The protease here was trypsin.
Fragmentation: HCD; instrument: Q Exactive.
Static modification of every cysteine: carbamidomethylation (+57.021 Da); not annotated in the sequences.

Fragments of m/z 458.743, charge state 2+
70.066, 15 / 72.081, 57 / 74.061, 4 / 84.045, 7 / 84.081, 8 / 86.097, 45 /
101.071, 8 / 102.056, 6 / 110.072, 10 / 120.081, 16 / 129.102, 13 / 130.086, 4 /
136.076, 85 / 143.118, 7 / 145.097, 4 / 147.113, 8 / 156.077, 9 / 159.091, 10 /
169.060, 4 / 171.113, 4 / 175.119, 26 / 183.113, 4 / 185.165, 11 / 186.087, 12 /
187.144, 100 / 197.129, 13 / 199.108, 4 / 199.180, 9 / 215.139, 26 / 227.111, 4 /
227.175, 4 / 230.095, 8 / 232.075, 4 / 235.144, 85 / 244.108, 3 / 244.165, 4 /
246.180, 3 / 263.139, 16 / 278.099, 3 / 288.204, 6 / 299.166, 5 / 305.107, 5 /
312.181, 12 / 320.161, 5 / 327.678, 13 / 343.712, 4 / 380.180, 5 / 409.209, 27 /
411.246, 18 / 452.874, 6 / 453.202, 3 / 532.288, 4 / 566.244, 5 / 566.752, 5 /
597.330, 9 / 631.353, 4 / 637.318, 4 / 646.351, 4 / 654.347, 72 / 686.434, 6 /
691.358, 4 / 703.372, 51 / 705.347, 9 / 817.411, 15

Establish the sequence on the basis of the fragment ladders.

Precursor (2+) at m/z 458.743: neutral mass 915.471 Da.

y ladder, read from the C-terminal end, beginning with water plus a proton (19.018):
y1 175.119: +156.101 = R
y2 312.181: +137.062 = H
y3 411.246: +99.065 = V
y4 597.330: +186.084 = W
y5 654.347: +57.017 = G
y6 817.411: +163.064 = Y
What is left from the last y ion to MH+: 99.07 = V

The b ions, taken from the N-terminus, build up from a proton (1.007):
b2 263.139: +262.132 = a gap (could be V + Y, in either order)
b3 320.161: +57.022 = G

Spectrum assigned to VYGWVHR (calc. 915.472 Da).

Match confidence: secure
Fragment assignments:
  72.081 imm. V
  110.072 imm. H
  136.076 imm. Y
  159.091 imm. W
  175.119 y_1+
  235.144 a_2+
  244.108 int GW
  263.139 b_2+
  299.166 y_4++
  312.181 y_2+
  320.161 b_3+
  327.678 y_5++
  409.209 y_6++
  411.246 y_3+
  597.330 y_4+
  637.318 y_5-NH3+
  654.347 y_5+
  817.411 y_6+